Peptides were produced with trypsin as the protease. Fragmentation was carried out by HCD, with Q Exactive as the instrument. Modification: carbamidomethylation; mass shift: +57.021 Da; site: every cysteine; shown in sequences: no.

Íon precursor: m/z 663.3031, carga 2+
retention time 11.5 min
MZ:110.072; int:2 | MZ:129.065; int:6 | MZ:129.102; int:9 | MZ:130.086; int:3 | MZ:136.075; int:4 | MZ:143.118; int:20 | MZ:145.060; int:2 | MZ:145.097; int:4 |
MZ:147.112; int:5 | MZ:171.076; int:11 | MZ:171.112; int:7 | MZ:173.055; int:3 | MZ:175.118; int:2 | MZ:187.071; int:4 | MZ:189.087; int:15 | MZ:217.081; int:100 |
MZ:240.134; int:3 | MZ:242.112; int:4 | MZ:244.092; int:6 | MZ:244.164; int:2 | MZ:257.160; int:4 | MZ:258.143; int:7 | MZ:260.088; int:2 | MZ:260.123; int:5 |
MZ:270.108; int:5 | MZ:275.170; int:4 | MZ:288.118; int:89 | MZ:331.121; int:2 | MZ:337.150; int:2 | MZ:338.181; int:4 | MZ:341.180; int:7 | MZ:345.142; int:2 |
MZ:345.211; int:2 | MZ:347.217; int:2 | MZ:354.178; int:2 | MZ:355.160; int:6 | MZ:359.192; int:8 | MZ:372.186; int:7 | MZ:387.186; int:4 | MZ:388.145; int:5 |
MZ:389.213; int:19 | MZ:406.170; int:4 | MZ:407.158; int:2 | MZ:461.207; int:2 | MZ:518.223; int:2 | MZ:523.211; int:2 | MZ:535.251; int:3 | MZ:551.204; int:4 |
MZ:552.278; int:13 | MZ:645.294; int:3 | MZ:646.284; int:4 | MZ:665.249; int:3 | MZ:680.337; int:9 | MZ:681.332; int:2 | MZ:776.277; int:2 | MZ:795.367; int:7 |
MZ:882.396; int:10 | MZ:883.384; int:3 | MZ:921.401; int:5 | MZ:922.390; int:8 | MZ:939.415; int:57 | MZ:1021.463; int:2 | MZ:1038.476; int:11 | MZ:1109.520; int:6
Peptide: TDAVGSDQYNQK 0.99
PTMs: none
Calculated monoisotopic mass: 1324.5895 Da
Mass error: +1.6 ppm
Matched intensity: 84%
Cleavages seen: 10 of 11
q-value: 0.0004
Fragment ions:
217.081	b2+
288.118	b3+
939.415	y8+
143.118	int AV-CO
389.213	y3+
189.087	a2+
552.278	y4+
1038.476	y9+
882.396	y7+
129.102	y1-H2O+
680.337	y5+
359.192	a4+
922.390	y8-NH3+
372.186	y3-NH3+
258.143	y2-NH3+
795.367	y6+
171.112	int AV
1109.520	y10+
244.092	int DQ
260.123	a3+
147.112	y1+
270.108	b3-H2O+
921.401	y8-H2O+
388.145	int GSDQ
187.071	int DA
406.170	int QYN
387.186	b4+
275.170	y2+
136.075	Y immonium
257.160	y2-H2O+
130.086	y1-NH3+
535.251	y4-NH3+
461.207	y8-H2O++
145.060	int GS
407.158	int DQY
260.088	int GSD
1021.463	y9-NH3+